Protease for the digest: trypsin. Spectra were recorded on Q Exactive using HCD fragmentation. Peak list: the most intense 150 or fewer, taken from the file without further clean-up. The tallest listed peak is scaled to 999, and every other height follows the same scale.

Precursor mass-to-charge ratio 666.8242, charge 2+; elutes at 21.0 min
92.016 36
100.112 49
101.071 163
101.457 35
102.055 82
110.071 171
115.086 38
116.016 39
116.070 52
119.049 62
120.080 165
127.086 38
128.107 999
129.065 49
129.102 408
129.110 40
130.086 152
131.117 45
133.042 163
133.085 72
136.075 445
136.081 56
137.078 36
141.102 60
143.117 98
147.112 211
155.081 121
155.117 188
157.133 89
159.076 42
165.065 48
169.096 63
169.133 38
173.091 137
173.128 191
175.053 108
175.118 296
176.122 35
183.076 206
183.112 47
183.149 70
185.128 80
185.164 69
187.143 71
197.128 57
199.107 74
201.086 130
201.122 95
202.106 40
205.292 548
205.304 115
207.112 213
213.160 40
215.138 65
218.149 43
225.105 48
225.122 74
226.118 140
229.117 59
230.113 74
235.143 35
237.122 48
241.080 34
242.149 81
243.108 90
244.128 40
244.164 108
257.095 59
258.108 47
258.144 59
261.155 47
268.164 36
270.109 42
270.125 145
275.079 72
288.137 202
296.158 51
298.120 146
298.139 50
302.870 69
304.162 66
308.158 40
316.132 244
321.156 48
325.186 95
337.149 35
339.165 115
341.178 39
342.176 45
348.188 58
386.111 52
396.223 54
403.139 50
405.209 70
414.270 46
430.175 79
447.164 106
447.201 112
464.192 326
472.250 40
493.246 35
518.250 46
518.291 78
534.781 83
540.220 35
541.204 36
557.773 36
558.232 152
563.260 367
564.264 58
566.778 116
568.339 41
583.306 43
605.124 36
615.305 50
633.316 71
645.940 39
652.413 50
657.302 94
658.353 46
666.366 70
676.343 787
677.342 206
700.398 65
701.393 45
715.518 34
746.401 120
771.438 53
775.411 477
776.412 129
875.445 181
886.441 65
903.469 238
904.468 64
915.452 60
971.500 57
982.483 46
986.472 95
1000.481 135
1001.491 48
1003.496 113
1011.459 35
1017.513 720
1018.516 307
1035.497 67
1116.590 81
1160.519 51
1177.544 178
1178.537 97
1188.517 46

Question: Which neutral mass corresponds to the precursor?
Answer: 1331.634 Da, found by subtracting 1.00728 from the m/z and multiplying the difference by 2.

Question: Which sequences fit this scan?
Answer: [Acetyl]-IC[Carbamidomethyl]NQVLVC[Carbamidomethyl]ER
How sure: 0.85
Also possible: none close

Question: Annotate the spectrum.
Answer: 101.071 (immonium Q), 102.055 (immonium E), 128.107 (a1), 129.110 (a1 M+1), 133.042 (immonium C(cam)), 175.118 (y1), 176.122 (y1 M+1), 185.164 (internal VL-CO), 213.160 (internal VL), 243.108 (internal NQ), 275.079 (internal C[Carbamidomethyl]N), 288.137 (a2), 298.120 (b2-H2O), 304.162 (y2), 316.132 (b2), 342.176 (internal NQV), 403.139 (internal C[Carbamidomethyl]NQ), 430.175 (b3), 447.164 (y3-NH3), 464.192 (y3), 540.220 (b4-H2O), 541.204 (b4-NH3), 558.232 (b4), 563.260 (y4), 564.264 (y4 M+1), 657.302 (b5), 676.343 (y5), 677.342 (y5 M+1), 775.411 (y6), 776.412 (y6 M+1), 886.441 (y7-NH3), 903.469 (y7), 904.468 (y7 M+1), 1000.481 (y8-NH3), 1001.491 (y8-NH3 M+1), 1017.513 (y8), 1018.516 (y8 M+1), 1160.519 (y9-NH3), 1177.544 (y9), 1178.537 (y9 M+1)

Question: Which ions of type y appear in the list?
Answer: y1, y2, y3, y4, y5, y6, y7, y8 and y9.

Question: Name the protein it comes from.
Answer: Succinate--CoA ligase [ADP-forming] subunit beta, mitochondrial (Sucla2, Q9Z2I9), residues 151 to 160.